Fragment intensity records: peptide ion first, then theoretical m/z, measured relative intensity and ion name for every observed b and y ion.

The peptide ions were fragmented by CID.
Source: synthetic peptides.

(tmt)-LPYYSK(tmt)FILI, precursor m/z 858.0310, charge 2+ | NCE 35
343.254(320)[b1]  556.849(10)[y7²⁺]  603.370(30)[b3]  605.865(70)[b6²⁺]  679.400(270)[b7²⁺]  686.908(40)[y9²⁺]  735.942(1000)[b8²⁺]  766.434(40)[b4]
792.484(970)[b9²⁺]  862.596(10)[y5]  949.628(60)[y6]  1112.692(40)[y7]  1275.755(20)[y8]  1372.808(710)[y9]

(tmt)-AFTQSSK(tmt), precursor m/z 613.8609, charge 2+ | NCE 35
301.207(620)[b1]  339.703(40)[y4²⁺]  376.276(530)[y1]  390.227(30)[y5²⁺]  448.276(620)[b2]  463.308(380)[y2]  549.323(710)[b3]  550.340(880)[y3]
677.382(430)[b4]  678.398(560)[y4]  764.414(300)[b5]  779.446(1000)[y5]  851.446(200)[b6]  926.514(940)[y6]

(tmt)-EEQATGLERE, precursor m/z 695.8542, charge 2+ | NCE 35
304.162(261)[y2]  359.213(348)[b1]  433.204(43)[y3]  488.255(609)[b2]  516.751(43)[y9²⁺]  546.288(43)[y4]  603.310(217)[y5]  616.314(565)[b3]
622.328(1000)[b9²⁺]  704.357(130)[y6]  775.394(304)[y7]  788.399(391)[b5]  845.420(565)[b6]  903.453(565)[y8]  958.504(522)[b7]  1032.496(435)[y9]
1087.547(696)[b8]

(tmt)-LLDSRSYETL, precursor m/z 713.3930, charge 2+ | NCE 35
343.254(80)[b1]  407.753(40)[b5²⁺]  428.214(20)[y7²⁺]  451.269(20)[b6²⁺]  456.338(60)[b2]  485.727(30)[y8²⁺]  532.801(30)[b7²⁺]  571.365(1000)[b3]
597.322(260)[b8²⁺]  612.288(10)[y5]  647.846(120)[b9²⁺]  658.397(20)[b4]  814.498(10)[b5]  855.421(990)[y7]  970.448(60)[y8]  1083.532(80)[y9]
1193.636(10)[b8]

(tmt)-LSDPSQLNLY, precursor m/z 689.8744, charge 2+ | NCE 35
295.165(308)[y2]  343.254(154)[b1]  409.208(231)[y3]  430.286(231)[b2]  522.292(231)[y4]  545.313(615)[b3]  650.351(154)[y5]  729.398(231)[b5]
834.436(231)[y7]  857.457(1000)[b6]  970.541(769)[b7]  1036.495(154)[y9]  1084.584(692)[b8]

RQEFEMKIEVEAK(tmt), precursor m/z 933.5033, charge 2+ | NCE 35
376.276(850)[y1]  447.313(20)[y2]  475.232(20)[b7²⁺]  531.774(40)[b8²⁺]  561.278(20)[b4]  576.355(140)[y3]  588.847(10)[y8²⁺]  645.829(20)[b10²⁺]
675.424(30)[y4]  690.321(100)[b5]  710.350(190)[b11²⁺]  726.902(10)[y10²⁺]  745.869(40)[b12²⁺]  791.423(20)[y11²⁺]  804.466(10)[y5]  821.361(110)[b6]
855.453(300)[y12²⁺]  917.551(70)[y6]  949.456(130)[b7]  1045.646(10)[y7]  1176.686(1000)[y8]  1290.651(110)[b10]  1419.694(70)[b11]  1490.731(680)[b12]
1709.898(700)[y12]

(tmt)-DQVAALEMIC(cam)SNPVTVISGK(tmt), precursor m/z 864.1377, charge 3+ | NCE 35
376.276(211)[y1]  433.297(737)[y2]  473.256(53)[b2]  515.329(53)[y8²⁺]  520.329(895)[y3]  572.324(105)[b3]  615.866(26)[y10²⁺]  633.413(1000)[y4]
643.361(132)[b4]  695.882(26)[y11²⁺]  714.398(211)[b5]  732.482(316)[y5]  817.944(26)[y13²⁺]  827.482(447)[b6]  833.529(500)[y6]  932.598(26)[y7]
956.525(263)[b7]  1029.651(631)[y8]  1087.566(237)[b8]  1143.693(132)[y9]  1200.650(474)[b9]  1230.725(79)[y10]  1360.680(79)[b10]  1390.756(79)[y11]
1447.712(53)[b11]  1561.755(158)[b12]